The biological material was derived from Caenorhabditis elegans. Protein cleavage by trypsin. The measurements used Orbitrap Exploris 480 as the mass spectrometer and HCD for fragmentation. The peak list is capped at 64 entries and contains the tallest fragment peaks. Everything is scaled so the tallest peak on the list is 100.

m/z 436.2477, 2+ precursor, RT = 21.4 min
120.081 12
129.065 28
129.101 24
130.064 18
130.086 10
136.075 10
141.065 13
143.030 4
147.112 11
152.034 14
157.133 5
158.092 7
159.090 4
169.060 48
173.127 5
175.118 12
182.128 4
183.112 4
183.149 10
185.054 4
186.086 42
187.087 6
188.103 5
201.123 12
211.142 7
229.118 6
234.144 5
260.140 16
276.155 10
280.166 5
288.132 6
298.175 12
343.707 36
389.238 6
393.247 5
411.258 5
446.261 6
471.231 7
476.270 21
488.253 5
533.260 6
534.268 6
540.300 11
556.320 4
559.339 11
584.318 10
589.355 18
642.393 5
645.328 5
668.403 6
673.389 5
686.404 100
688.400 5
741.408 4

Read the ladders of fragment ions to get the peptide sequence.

At charge 2+, a precursor m/z of 436.2477 gives a neutral mass of 870.481 Da.

For the y series, read from the C-terminus and start from water plus a proton (19.018):
y1 147.112: +128.094 = K
y2 276.155: +129.043 = E
y3 389.238: +113.083 = L/I
y4 476.270: +87.032 = S
y5 589.355: +113.085 = L/I
y6 686.404: +97.049 = P
From the last y ion up to MH+: 185.08 = a gap that fits A + N, or G + Q (order open)

Putting the steps together: [gap 185.08]PLSLEK. This is not a full sequence. I and L are not distinguished.

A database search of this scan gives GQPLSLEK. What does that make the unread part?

The gap of 185.08 is GQ, calculated 185.080.
Total: 870.481 Da calculated, 870.481 Da from the precursor.

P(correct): 0.99
Assigned peaks:
- y1-H2O, 129.10
- y1-NH3, 130.09
- y1, 147.11
- a2, 158.09
- b2-NH3, 169.06
- int. LS-CO, 173.13
- int. LS-H2O, 183.11
- int. PL-CO, 183.15
- b2, 186.09
- b2 iso1, 187.09
- int. LS, 201.12
- int. PL, 211.14
- y2, 276.16
- int. PLS-H2O, 280.17
- int. PLS, 298.18
- y6 2+, 343.71
- y3, 389.24
- int. PLSL, 411.26
- y4, 476.27
- int. PLSLE, 540.30
- y5, 589.36
- y6, 686.40